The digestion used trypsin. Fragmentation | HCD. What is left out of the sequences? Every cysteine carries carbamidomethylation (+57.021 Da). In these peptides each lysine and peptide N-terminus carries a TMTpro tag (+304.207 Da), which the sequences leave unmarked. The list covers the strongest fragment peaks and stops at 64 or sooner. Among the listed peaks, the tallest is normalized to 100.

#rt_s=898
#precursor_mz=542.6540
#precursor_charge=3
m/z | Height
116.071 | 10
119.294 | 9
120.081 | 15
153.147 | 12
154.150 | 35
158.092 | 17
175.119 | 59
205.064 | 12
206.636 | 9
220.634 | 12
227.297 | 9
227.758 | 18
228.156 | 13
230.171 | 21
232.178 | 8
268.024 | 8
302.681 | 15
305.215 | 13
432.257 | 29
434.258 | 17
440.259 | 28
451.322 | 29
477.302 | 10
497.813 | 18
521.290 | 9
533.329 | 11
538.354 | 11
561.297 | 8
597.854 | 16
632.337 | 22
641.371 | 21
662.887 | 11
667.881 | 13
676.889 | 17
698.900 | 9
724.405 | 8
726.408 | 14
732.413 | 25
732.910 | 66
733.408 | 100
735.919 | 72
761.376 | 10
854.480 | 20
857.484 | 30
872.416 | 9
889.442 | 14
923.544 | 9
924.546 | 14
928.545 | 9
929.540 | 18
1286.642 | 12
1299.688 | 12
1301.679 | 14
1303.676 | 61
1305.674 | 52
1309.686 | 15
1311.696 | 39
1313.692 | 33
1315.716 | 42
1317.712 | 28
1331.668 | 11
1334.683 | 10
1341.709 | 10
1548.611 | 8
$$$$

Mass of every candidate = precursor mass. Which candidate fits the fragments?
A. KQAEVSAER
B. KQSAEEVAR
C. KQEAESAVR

Option C: KQEAESAVR. Matched b and y ions: 6 for A, 5 for B and 12 for C.

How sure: 0.99
Peak annotations: y1 (175.119); y4 (432.257); y5 (561.297); y6 (632.337); y7 (761.376); y8 (889.442); b3++ (497.813); b4++ (533.329); b5++ (597.854); b6++ (641.371); b7++ (676.889); b8++ (726.408); y1-NH3 (158.092); y8-NH3 (872.416); b7-H2O++ (667.881); whole tag (305.215)